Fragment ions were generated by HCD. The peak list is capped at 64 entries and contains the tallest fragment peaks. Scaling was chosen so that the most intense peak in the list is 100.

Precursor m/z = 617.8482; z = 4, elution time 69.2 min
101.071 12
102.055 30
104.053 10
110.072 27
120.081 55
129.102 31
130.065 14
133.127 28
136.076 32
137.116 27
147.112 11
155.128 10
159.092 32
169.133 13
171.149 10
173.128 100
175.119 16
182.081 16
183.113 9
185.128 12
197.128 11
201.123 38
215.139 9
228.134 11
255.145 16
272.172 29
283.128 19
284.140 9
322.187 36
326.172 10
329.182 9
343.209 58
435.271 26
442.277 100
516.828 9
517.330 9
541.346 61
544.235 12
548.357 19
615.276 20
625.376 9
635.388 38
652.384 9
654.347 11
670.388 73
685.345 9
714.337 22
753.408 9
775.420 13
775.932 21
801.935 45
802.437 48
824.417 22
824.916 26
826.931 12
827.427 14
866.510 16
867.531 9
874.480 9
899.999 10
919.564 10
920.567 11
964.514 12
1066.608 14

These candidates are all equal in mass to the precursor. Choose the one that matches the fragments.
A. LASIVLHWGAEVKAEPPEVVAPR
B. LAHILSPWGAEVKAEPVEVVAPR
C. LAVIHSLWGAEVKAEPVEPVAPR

(B)

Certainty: 99%
Peaks accounted for: y1 +R = 175.12, y2 +P = 272.17, y3 +A = 343.21, y4 +V = 442.28, y5 +V = 541.35, y6 +E = 670.39, y8 +PV = 866.51, y15^2 = 775.93, b2 +LA = 185.13, b3 +H = 322.19, b4 +I = 435.27, b5 +L = 548.36, b6 +S = 635.39, b15^2 = 801.94, b17^2 +PV = 900.00, b18^2 +E = 964.51, y2-17 = 255.15, PV-28 internal = 169.13, LS-28 internal = 173.13, LS-18 internal = 183.11, PV internal = 197.13, LS internal = 201.12, PW internal = 284.14, EPV internal = 326.17, KAE internal = 329.18, E immonium = 102.06, H immonium = 110.07, W immonium = 159.09, b15^2 iso1 = 802.44